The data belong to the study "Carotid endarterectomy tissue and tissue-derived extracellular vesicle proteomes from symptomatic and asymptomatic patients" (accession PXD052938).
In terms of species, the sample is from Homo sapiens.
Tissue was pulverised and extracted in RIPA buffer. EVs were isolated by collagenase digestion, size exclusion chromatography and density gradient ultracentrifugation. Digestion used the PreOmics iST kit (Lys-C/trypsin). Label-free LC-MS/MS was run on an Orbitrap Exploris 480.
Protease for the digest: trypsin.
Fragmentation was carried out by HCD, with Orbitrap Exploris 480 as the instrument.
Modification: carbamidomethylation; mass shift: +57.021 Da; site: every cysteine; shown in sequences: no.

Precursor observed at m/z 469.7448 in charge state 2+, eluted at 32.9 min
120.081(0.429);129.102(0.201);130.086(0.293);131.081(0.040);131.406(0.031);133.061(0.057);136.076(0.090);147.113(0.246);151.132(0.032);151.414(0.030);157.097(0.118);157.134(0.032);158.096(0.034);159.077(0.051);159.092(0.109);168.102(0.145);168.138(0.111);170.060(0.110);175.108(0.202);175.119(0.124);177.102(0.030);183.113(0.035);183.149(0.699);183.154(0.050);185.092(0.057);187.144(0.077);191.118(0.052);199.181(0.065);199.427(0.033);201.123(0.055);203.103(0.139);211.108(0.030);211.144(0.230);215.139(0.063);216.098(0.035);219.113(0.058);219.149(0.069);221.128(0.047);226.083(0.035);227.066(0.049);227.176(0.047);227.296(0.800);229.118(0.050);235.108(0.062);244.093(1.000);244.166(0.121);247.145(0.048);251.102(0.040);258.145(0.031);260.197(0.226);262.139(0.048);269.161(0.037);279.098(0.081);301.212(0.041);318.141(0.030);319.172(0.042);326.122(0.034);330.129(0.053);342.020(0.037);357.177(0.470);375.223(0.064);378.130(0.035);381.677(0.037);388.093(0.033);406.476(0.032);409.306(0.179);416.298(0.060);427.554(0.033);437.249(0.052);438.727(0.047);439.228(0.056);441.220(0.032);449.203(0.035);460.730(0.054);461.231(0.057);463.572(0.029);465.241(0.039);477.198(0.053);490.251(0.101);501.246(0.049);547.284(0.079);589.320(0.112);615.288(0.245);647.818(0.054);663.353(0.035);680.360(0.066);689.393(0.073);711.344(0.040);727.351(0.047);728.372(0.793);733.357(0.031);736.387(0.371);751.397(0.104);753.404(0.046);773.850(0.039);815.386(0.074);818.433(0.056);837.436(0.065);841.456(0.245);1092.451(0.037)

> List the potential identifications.
* TTFVDDIK, probability 0.99

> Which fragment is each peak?
Imm-F (120.081) | y(1)-H2O (129.102) | y(1)-NH3 (130.086) | y(1) (147.113) | a(2) (175.108) | b(2)-H2O (185.092) | b(2) (203.103) | y(2) (260.197) | int(VDD) (330.129) | y(3) (375.223) | precursor-NH3++ (461.231) | int(FVDD) (477.198) | y(4) (490.251) | y(5) (589.320) | y(6) (736.387) | y(7) (837.436)

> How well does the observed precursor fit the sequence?
The calculated value is m/z 469.7451, and the resulting error is -0.7 ppm.

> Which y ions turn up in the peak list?
y1, y2, y3, y4, y5, y6 and y7.

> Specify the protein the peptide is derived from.
Complement component C9 (C9, P02748), residues 317 to 324.

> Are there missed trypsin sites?
None were missed.